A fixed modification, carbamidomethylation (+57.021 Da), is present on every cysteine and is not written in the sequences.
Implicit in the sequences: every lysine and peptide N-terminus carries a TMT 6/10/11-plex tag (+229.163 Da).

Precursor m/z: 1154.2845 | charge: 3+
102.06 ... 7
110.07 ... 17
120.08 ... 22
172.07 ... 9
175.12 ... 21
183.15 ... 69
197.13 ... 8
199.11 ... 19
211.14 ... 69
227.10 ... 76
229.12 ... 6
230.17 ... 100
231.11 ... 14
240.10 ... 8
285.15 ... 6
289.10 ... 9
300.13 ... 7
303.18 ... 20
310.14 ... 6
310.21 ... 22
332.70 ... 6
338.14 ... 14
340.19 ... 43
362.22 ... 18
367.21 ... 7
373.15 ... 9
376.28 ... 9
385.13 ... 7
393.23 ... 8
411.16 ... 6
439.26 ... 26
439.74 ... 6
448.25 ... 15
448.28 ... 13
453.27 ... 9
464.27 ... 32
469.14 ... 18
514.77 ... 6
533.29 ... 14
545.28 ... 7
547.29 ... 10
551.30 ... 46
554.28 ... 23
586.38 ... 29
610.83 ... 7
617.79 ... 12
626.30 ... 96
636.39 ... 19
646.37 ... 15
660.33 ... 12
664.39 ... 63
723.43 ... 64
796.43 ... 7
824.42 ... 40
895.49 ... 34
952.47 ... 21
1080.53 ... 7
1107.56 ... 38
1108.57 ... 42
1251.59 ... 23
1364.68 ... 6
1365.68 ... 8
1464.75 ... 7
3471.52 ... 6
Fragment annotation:
102.06 → imm E
110.07 → imm H
230.17 → tag ion
285.15 → int NGI
300.13 → int QNG
310.21 → int IVP
340.19 → int PEI
362.22 → y4 2+
376.28 → y1
385.13 → int PDGD
393.23 → b1
439.26 → int PIVE
448.25 → y6 2+
453.27 → int PEIL
464.27 → b2
533.29 → b3-H2O
545.28 → y8-H2O 2+
551.30 → b3
554.28 → y8 2+
586.38 → y3
610.83 → y9 2+
636.39 → a4
646.37 → b4-H2O
664.39 → b4
723.43 → y4
824.42 → b5
895.49 → y6
952.47 → b6
1080.53 → b7
1107.56 → y8
1108.57 → y8 iso1
1251.59 → b9
1364.68 → b10
1365.68 → b10 iso1
Putative peptide: YASICQQNGIVPIVEPEILPDGDHD(-h2o)LK
Assignment confidence: high, 90%
Elemental formula: C149[13C]8H248N36[15N]2O47S
Theoretical neutral mass: 3459.8114 Da
Explained intensity: 59%
Bonds covered: 15 of 26
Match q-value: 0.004
Measured neutral mass: 3459.832 Da

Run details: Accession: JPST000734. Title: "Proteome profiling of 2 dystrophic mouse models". This sample is of Mus musculus origin. Sample details: strain: C57BL/6 background; material: tibialis anterior muscle; health: mixed: healthy and Duchenne muscular dystrophy models; time: 80 weeks of age; multiplexed genotypes: wild type, mdx, mdx52 (3 mice each); fraction: IEF fraction 36. The proteins had been digested by trypsin. Mass spectrometer Q Exactive, fragmentation HCD.